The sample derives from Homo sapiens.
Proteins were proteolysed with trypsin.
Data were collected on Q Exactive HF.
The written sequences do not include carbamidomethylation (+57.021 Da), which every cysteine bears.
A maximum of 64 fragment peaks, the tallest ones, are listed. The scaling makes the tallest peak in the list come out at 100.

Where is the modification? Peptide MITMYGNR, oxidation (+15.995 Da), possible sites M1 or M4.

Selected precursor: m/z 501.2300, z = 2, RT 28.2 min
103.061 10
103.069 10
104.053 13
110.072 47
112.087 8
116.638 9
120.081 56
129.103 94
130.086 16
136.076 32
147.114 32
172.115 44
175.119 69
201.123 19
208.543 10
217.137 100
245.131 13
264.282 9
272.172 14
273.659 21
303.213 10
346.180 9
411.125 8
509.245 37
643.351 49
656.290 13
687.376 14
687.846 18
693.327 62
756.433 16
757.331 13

Judged by b2 at 245.131 and y6 at 757.331, the fit is to M4 and not to M1. The modification is assigned to M4: MITM[Oxidation]YGNR.

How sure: 0.99
Ions assigned: imm M (104.053), imm R-NH3 (112.087), imm Y (136.076), y1 (175.119), a2 (217.137), b2 (245.131), b3 (346.180), y4 (509.245), y6-CH4SO (693.327), y6 (757.331)